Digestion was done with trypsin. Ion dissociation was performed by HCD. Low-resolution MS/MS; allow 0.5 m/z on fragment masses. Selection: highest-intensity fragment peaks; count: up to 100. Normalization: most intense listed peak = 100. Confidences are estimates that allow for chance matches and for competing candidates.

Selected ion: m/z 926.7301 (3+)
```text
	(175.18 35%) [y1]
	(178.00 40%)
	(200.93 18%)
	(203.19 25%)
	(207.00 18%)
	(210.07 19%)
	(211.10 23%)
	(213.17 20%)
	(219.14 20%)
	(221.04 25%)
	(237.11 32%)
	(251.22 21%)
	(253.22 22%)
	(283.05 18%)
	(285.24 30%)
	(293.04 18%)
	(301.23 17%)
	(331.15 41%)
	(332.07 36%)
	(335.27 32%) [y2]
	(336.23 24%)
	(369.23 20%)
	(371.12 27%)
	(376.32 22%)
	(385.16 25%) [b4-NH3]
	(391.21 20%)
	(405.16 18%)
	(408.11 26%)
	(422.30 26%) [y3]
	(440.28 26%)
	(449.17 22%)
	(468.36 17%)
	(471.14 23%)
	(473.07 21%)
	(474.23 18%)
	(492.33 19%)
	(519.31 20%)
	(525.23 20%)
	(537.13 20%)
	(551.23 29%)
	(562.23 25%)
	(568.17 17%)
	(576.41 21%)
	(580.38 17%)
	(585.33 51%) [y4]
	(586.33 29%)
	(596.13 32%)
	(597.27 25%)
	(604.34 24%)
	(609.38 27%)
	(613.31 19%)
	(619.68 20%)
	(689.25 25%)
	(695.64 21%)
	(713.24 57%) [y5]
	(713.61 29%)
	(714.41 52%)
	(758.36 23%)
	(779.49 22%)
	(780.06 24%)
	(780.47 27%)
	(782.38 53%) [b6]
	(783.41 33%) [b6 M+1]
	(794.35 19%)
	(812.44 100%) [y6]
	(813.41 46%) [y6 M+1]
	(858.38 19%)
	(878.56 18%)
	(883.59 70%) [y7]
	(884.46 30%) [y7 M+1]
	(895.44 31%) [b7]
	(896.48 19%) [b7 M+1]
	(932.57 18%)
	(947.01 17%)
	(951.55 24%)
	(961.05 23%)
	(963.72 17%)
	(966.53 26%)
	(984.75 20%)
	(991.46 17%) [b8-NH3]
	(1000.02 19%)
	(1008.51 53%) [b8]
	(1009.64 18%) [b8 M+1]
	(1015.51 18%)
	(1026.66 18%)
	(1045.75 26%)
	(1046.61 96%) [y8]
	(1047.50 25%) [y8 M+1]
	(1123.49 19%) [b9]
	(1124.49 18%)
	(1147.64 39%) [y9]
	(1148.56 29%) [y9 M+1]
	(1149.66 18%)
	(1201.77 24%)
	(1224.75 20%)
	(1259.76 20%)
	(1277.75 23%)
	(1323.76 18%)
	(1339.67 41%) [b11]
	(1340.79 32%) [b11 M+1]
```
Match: GNDDH(cam)WIIDTDYETYAVQYSC(cam)R
Estimated probability: 45%
Competing matches: (cam)-GNDDHWIIDTDYETYAVQYSC(cam)R (10%); GND(cam)DHWIIDTDYETYAVQYSC(cam)R (10%); GNDD(cam)HWIIDTDYETYAVQYSC(cam)R (5%)
The doubt is over which residue is modified.